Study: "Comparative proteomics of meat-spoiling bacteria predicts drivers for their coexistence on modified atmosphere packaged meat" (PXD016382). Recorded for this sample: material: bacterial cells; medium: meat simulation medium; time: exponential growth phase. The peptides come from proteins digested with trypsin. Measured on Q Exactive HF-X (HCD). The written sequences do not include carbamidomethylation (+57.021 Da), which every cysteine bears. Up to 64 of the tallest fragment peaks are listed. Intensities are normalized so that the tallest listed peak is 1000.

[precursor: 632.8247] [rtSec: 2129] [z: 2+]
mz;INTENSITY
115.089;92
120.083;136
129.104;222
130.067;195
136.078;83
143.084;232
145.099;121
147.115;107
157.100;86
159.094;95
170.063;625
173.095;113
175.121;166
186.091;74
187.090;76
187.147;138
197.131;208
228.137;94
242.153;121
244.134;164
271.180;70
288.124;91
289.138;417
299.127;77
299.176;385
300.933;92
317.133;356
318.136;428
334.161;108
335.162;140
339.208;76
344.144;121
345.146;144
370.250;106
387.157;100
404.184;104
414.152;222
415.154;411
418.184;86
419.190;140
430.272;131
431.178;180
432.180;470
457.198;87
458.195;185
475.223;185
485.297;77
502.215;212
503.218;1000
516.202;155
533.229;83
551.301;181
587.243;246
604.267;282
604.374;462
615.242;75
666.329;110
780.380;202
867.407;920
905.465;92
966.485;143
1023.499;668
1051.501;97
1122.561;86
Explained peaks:
175.121,y1
551.301,y4
666.329,y5
780.380,y6
867.407,y7
966.485,y8
1023.499,y9
1122.561,y10
143.084,b2
242.153,b3
299.176,b4
115.089,a2
271.180,a4
228.137,int AVG
244.134,int GVS
120.083,imm(F)
Candidates, best first:
  AAVGVSNDTFQR (99%)
Molecular formula: C53H85N17O19; Theoretical neutral mass: 1263.6208 Da; Error: +11.1 ppm; Bond coverage: 8 of 11; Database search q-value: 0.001; Source protein: Inosine-5'-monophosphate dehydrogenase (guaB, A0A1D2KFH5); Taxon: Brochothrix thermosphacta